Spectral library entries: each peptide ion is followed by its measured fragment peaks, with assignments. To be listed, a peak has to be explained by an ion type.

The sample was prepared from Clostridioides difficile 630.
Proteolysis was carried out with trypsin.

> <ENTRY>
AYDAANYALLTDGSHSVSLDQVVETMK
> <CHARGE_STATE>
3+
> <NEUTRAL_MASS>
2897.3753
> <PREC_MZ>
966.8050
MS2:
379.20[0.012] = y3
508.24[0.033] = y4
589.23[0.019] = b6-NH3
607.31[0.057] = y5
706.38[0.035] = y6
752.29[0.051] = b7-NH3
769.32[0.020] = b7
816.43[0.014] = y7-H2O
817.41[0.059] = y7-NH3
823.33[0.029] = b8-NH3
834.44[0.104] = y7
936.41[0.040] = b9-NH3
949.47[0.198] = y8
953.43[0.017] = b9
1049.50[0.045] = b10-NH3
1062.55[0.109] = y9
1131.57[0.044] = y10-H2O
1149.58[1.000] = y10
1248.65[0.164] = y11
1335.69[0.181] = y12
1472.74[0.016] = y13
1616.79[0.046] = y15
1731.82[0.029] = y16
1832.87[0.132] = y17
1927.94[0.035] = y18-H2O
1945.95[0.136] = y18
2059.04[0.208] = y19
2112.06[0.090] = y20-H2O
2130.08[0.419] = y20
2293.14[0.230] = y21
2389.15[0.106] = y22-H2O
2407.18[0.481] = y22
2460.20[0.092] = y23-H2O
2478.22[0.409] = y23
2549.25[0.235] = y24
2646.27[0.115] = y25-H2O
2664.30[0.399] = y25
Certainty: confident

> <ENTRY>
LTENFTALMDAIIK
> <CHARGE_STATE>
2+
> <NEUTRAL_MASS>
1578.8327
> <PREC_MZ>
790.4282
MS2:
444.32[0.039] = y4
559.35[0.046] = y5
587.28[0.015] = b5-H2O
690.39[0.237] = y6
803.47[0.326] = y7
874.51[0.347] = y8
975.55[1.000] = y9
1122.62[0.368] = y10
1236.67[0.374] = y11
1365.71[0.163] = y12
Certainty: confident

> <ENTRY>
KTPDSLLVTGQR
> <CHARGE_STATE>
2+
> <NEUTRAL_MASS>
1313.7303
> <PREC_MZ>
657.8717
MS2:
461.25[0.016] = y4
560.31[0.023] = y5
673.40[0.054] = y6
786.48[0.022] = y7
873.51[0.170] = y8
988.54[0.029] = y9
1085.60[1.000] = y10
1168.62[0.051] = y11-H2O
1314.74[0.162] = p
Certainty: confident